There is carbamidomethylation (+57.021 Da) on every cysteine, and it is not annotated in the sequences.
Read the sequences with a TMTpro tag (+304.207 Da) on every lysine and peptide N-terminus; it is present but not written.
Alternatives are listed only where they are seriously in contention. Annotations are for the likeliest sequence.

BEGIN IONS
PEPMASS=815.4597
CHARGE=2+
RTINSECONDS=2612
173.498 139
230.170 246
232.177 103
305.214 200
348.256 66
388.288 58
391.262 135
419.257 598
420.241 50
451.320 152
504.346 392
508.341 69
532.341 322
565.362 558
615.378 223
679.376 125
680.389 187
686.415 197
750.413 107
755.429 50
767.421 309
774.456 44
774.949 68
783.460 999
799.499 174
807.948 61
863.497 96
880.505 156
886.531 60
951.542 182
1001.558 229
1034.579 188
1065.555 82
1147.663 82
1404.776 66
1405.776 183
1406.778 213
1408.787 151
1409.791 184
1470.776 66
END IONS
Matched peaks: 305.214 cleaved tag, 391.262 a1, 419.257 b1, 451.320 y1, 504.346 a2, 508.341 y2, 532.341 b2, 565.362 y3, 615.378 b3-CH4SO, 679.376 b3, 680.389 y4, 686.415 b4-CH4SO, 750.413 b4, 767.421 y5, 783.460 prec-CH4SO(2+), 799.499 b5-CH4SO, 863.497 b5, 880.505 y6, 886.531 b6-CH4SO, 951.542 y7, 1001.558 b7-CH4SO, 1034.579 y8-CH4SO, 1065.555 b7, 1147.663 y9-CH4SO
Proposed peptides:
1) NIM[Oxidation]ALSDGGK - 99%
Mods: oxidation on M3; Precursor error: -0.3 ppm; Intensity explained: 77%; Bonds covered: 9 of 9; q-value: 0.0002; Organism: Rattus norvegicus; Stretches of unproven order: none

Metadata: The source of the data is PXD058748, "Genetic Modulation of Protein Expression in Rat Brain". The analysed material came from Rattus norvegicus. Recorded for this sample: material: whole brain. Proteolysis was carried out with trypsin. Instrument: Orbitrap Fusion (fragmentation by HCD).